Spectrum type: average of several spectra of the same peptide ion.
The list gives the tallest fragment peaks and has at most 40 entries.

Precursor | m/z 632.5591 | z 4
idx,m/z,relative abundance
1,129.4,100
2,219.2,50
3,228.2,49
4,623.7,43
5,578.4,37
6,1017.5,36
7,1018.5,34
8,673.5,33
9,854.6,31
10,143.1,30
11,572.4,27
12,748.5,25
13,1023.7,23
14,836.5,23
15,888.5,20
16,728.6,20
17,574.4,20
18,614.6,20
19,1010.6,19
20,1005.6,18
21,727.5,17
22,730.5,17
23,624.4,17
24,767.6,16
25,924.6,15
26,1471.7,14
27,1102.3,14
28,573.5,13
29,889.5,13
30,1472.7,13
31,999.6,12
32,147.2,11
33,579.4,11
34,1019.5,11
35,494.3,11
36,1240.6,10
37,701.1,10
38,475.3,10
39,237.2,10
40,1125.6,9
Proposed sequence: GVAVGVSIHHVAC(cam)DDSSYTHFIR
Confidence: 90%
Modifications: carbamidomethylation on C13 | Elemental formula: C110H167N33O34S | Theoretical neutral mass: 2526.2074 Da | Explained intensity: 31% | Order not shown by the fragments: G1-A3, V4-H9, H10-V11, H20-R23
Identified fragments: b3 at 228.2, y4 at 572.4, y4 M+1 at 573.5, y5 at 673.5, y11++ at 701.1, y12-H2O++ at 727.5, y20+++ at 767.6, y6 at 836.5, y14++ at 854.6, y8 at 1010.6, y9 at 1125.6, y10 at 1240.6, y12 at 1471.7, y12 M+1 at 1472.7

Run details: This one is from Zea mays. Precursors were fragmented using HCD. Fragments were measured at unit resolution, so match them within 0.5 m/z.